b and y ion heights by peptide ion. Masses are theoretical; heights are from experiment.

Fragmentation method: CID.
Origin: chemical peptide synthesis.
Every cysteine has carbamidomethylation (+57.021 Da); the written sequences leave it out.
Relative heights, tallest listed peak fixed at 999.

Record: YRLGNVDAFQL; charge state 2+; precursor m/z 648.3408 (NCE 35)
{260.160, 50} (y2), {302.664, 30} (b5²⁺),
{320.172, 50} (b2), {407.229, 50} (y3),
{409.711, 10} (b7²⁺), {433.256, 20} (b3),
{445.230, 20} (b8²⁺), {478.266, 80} (y4),
{490.277, 50} (b4), {518.764, 70} (b9²⁺),
{566.809, 160} (y10²⁺), {582.793, 999} (b10²⁺),
{593.293, 100} (y5), {604.320, 120} (b5),
{692.361, 30} (y6), {703.389, 140} (b6),
{806.404, 10} (y7), {818.416, 110} (b7),
{863.426, 20} (y8), {889.453, 160} (b8),
{976.510, 60} (y9), {1036.521, 210} (b9),
{1164.580, 40} (b10)

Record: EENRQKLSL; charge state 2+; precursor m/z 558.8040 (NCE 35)
{219.134, 114} (y2), {230.660, 21} (y4²⁺),
{259.092, 10} (b2), {329.151, 10} (b5²⁺),
{332.218, 52} (y3), {373.135, 21} (b3),
{393.199, 31} (b6²⁺), {429.761, 416} (y7²⁺),
{449.741, 999} (b7²⁺), {460.313, 52} (y4),
{493.257, 520} (b8²⁺), {494.283, 146} (y8²⁺),
{529.237, 52} (b4), {588.372, 10} (y5),
{657.295, 94} (b5), {744.473, 21} (y6),
{785.390, 364} (b6), {858.516, 52} (y7),
{898.474, 146} (b7)

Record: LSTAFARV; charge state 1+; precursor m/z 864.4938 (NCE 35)
{274.187, 30} (y2), {302.171, 30} (b3),
{345.224, 50} (y3), {373.208, 70} (b4),
{492.293, 100} (y4), {520.277, 80} (b5),
{563.330, 150} (y5), {591.314, 70} (b6),
{664.378, 90} (y6), {747.415, 999} (b7),
{751.410, 40} (y7)

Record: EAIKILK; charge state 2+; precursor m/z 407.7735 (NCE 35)
{147.113, 999} (y1), {343.252, 500} (y6²⁺),
{373.281, 500} (y3), {501.376, 500} (y4),
{614.460, 500} (y5), {668.434, 500} (b6)

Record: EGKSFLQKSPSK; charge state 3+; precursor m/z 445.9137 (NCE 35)
{418.230, 999} (y4), {511.287, 666} (y9²⁺),
{546.325, 999} (y5), {595.314, 999} (b11²⁺)

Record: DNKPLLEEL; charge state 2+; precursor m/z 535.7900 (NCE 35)
{230.077, 40} (b2), {261.145, 80} (y2),
{341.200, 40} (b6²⁺), {358.172, 60} (b3),
{390.187, 80} (y3), {405.721, 80} (b7²⁺),
{421.255, 140} (y7²⁺), {455.225, 50} (b4),
{470.243, 999} (b8²⁺), {478.277, 140} (y8²⁺),
{503.271, 100} (y4), {568.309, 70} (b5),
{616.355, 40} (y5), {681.393, 230} (b6),
{713.408, 290} (y6), {810.436, 360} (b7),
{841.503, 90} (y7), {939.478, 260} (b8)